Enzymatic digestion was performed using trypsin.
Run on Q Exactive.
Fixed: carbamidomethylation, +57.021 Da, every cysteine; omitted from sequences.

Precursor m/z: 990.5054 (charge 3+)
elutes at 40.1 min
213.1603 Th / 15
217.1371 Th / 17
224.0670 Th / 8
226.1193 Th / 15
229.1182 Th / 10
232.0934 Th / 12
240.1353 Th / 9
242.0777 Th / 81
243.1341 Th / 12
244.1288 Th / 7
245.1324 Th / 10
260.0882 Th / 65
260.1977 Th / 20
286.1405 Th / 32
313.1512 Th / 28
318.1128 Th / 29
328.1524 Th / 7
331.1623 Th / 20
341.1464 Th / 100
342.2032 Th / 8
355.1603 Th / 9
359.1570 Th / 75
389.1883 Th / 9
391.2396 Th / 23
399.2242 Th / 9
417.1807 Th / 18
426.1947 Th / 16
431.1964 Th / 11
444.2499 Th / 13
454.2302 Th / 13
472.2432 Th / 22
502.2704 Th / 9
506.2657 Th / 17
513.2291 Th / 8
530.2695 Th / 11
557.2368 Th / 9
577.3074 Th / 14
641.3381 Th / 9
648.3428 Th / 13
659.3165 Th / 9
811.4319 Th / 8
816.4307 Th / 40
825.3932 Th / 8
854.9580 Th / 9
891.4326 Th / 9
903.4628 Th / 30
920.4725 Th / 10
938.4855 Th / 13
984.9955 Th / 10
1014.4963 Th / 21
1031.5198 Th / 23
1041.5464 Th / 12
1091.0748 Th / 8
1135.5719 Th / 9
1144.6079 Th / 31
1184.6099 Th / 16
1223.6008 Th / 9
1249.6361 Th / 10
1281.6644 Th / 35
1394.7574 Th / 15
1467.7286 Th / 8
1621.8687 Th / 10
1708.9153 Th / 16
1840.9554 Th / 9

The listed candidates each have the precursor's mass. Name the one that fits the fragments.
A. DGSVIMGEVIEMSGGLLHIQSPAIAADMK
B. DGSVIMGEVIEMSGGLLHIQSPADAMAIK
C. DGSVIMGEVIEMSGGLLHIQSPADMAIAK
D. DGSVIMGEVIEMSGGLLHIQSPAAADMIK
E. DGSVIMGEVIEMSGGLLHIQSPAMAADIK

Answer: D

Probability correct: 0.99
Annotated peaks:
213.1603 → internal VI
217.1371 → internal IM-28
226.1193 → internal GSV-18
229.1182 → internal EV
232.0934 → a3
240.1353 → internal PAA
242.0777 → b3-18
243.1341 → internal IE
244.1288 → internal GSV
245.1324 → internal IM
260.0882 → b3
260.1977 → y2
286.1405 → internal GEV
313.1512 → internal QSP
318.1128 → internal MGE
331.1623 → a4
341.1464 → b4-18
342.2032 → internal EVI
359.1570 → b4
391.2396 → y3
399.2242 → internal GEVI
417.1807 → internal MGEV
431.1964 → internal IMGE
444.2499 → a5
454.2302 → b5-18
472.2432 → b5
506.2657 → y4
557.2368 → internal PAAADM
577.3074 → y5
641.3381 → y12(2+)
648.3428 → y6
811.4319 → y16(2+)
816.4307 → y8
854.9580 → y17(2+)
903.4628 → y9
920.4725 → y18(2+)
984.9955 → y19(2+)
1014.4963 → y10-17
1031.5198 → y10
1041.5464 → y20(2+)
1091.0748 → y21(2+)
1144.6079 → y11
1223.6008 → b25-18(2+)
1249.6361 → y24(2+)
1281.6644 → y12
1394.7574 → y13
1621.8687 → y16
1708.9153 → y17